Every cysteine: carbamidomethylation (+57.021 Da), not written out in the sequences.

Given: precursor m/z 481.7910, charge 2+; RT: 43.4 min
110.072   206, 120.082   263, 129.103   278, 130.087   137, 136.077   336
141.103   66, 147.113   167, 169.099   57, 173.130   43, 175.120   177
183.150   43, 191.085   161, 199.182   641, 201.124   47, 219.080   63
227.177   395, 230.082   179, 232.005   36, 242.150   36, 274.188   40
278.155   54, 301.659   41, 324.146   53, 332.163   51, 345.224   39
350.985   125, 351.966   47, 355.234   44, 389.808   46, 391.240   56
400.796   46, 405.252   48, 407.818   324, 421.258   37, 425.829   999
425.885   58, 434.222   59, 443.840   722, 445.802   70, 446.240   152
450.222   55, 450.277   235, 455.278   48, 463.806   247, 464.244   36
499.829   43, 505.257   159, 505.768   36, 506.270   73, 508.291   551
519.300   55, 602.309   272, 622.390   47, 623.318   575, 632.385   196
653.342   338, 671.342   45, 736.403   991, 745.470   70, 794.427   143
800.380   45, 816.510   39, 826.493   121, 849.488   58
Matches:
#1 LLLN[Deamidated]YAVR (99%)
Molecular formula: C45H75N11O12
Bonds covered: 7 of 7
Protein: Polyribonucleotide 5'-hydroxyl-kinase Clp1 (CLP1, Q92989)
Position in protein: 133-140
Neutral mass: 961.567 Da
Residues the ladder does not order: none
Fragment matches: 136.077 (Y immonium) | 175.120 (y1) | 199.182 (a2) | 227.177 (b2) | 274.188 (y2) | 345.224 (y3) | 508.291 (y4) | 623.318 (y5) | 736.403 (y6) | 849.488 (y7)

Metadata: Sample from Homo sapiens. Enzyme: trypsin. Fragmented by HCD.